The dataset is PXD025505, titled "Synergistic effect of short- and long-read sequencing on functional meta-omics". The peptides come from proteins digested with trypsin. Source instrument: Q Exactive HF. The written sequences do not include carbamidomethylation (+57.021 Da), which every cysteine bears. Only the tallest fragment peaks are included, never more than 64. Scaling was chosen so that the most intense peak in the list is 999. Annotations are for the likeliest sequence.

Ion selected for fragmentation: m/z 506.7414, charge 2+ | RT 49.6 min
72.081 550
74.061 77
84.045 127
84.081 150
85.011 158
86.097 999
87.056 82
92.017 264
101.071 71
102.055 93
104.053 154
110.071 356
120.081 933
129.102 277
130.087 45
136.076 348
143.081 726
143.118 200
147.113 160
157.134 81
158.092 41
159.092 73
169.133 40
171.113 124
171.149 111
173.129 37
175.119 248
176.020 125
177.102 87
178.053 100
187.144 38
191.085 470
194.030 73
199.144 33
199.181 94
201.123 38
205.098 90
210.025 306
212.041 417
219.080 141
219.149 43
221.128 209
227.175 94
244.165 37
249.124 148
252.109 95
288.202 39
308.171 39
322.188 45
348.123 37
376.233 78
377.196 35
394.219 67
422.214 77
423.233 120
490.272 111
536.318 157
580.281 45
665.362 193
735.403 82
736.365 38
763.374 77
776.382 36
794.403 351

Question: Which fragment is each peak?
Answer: 74.061 is imm. T; 84.045 is imm. E-H2O; 86.097 is imm. L/I; 102.055 is imm. E; 104.053 is imm. M; 120.081 is imm. F; 158.092 is y1-NH3; 175.119 is y1; 191.085 is a2; 219.080 is b2; 322.188 is y2; 348.123 is b3; 423.233 is y3; 536.318 is y4; 665.362 is y5; 794.403 is y6

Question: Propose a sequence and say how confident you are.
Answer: M(ox)AEELTFR [99%]